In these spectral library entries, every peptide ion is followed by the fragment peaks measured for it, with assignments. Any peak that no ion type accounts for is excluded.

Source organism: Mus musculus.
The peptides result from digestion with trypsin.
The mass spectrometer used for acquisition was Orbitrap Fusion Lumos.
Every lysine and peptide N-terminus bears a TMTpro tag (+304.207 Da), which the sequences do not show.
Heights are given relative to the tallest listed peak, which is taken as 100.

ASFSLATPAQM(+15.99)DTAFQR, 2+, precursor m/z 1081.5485
```text
1488.742/9 y14-CH4SO;
1401.711/9 y13-CH4SO;
1288.627/18 y12-CH4SO;
1217.588/16 y11-CH4SO;
1180.541/10 y10;
1116.541/44 y10-CH4SO;
1049.546/12 precursor-CH4SO++;
982.552/40 b7;
964.541/8 b7-H2O;
881.505/48 b6;
810.466/33 b5;
792.456/11 b5-H2O;
782.473/15 a5;
737.357/13 y6;
697.383/46 b4;
679.371/8 b4-H2O;
669.388/9 a4;
622.330/100 y5;
610.352/23 b3;
582.355/16 a3;
521.282/21 y4;
463.283/33 b2;
376.251/56 b1;
348.256/17 a1;
305.214/20 intact tag;
297.155/8 internal-PAQ;
286.150/9 y2-NH3;
175.118/27 y1
```
Confidence in the match: 0.99

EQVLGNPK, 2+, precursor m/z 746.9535
```text
945.533/40 b6;
931.592/7 y6;
917.538/10 a6;
832.518/19 y5;
831.490/19 b5;
774.469/31 b4;
719.439/27 y4;
662.414/9 y3;
661.385/43 b3;
633.390/14 a3;
562.316/40 b2;
548.373/100 y2;
534.322/7 a2;
451.321/22 y1;
434.258/30 b1;
406.263/5 a1;
305.215/20 intact tag
```
Confidence in the match: 0.99

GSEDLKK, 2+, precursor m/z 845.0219
```text
1327.802/11 y6;
1238.720/57 b6;
1210.723/10 a6;
1111.730/24 y4;
996.704/100 y3;
883.619/35 y2;
806.418/23 b5;
693.335/83 b4;
578.308/20 b3;
451.319/57 y1;
362.235/14 b1;
305.213/33 intact tag
```
Confidence in the match: 0.99

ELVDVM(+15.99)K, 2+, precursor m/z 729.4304
```text
1024.605/6 y6;
1007.540/7 b6;
960.601/16 y6-CH4SO;
943.541/14 b6-CH4SO;
860.505/39 b5;
847.520/16 y5-CH4SO;
832.510/34 a5;
812.451/15 y4;
761.436/100 b4;
748.452/31 y4-CH4SO;
646.410/45 b3;
633.425/36 y3-CH4SO;
618.414/14 a3;
598.356/13 y2;
547.341/45 b2;
534.357/37 y2-CH4SO;
519.346/10 a2;
451.319/34 y1;
434.257/68 b1;
406.262/15 a1;
305.214/26 intact tag
```
Confidence in the match: 0.99